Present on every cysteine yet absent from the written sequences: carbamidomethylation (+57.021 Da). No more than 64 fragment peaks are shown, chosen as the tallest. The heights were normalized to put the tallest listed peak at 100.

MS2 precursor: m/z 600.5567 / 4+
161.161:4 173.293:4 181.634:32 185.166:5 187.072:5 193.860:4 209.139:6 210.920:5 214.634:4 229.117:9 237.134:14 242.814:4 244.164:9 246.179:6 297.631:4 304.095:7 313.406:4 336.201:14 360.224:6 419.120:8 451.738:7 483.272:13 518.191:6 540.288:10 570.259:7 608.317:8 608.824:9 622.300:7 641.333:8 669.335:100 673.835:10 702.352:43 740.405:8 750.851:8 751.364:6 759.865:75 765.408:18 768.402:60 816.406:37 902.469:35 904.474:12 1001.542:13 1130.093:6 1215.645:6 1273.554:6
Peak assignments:
187.072 internal GE
209.139 a2
229.117 internal EV
237.134 b2
246.179 y2
304.095 internal DGM
336.201 b3
360.224 y3
419.120 internal DGMD
451.738 y7^2
483.272 b4
540.288 b5
608.317 y10^2
608.824 y10^2 iso1
669.335 b6
673.835 y11^2
702.352 y12^2
740.405 a7
750.851 y13-H2O^2
751.364 y13-NH3^2
759.865 y13^2
765.408 y6
768.402 b7
816.406 y14^2
902.469 y7
1001.542 y8
1215.645 y10
Proposed peptides:
1) HVVFGEVLDGMDVVHYIENVK 0.99
Formula: C109H167N27O32S
Precursor error: -0.6 ppm
Share of listed intensity explained: 80%
Backbone bonds with an ion: 15 of 20
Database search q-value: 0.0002
Source protein: Peptidyl-prolyl cis-trans isomerase D (CPR5, P35176)
Organism: Saccharomyces cerevisiae
Neutral mass: 2398.198 Da
Residues whose order the peaks leave open: H1-V2, D12-V13, Y16-E18, V20-K21

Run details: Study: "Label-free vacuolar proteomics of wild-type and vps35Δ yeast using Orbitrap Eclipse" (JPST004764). The sample derives from Saccharomyces cerevisiae. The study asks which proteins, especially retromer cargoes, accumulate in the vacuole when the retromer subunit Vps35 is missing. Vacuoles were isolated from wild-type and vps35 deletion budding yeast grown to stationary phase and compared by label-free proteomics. Recorded for this sample: strain: BY4741; material: isolated vacuoles; genotype: wild type; time: stationary phase. Proteins were subjected to digestion with trypsin. Instrument: Orbitrap Eclipse (fragmentation by HCD).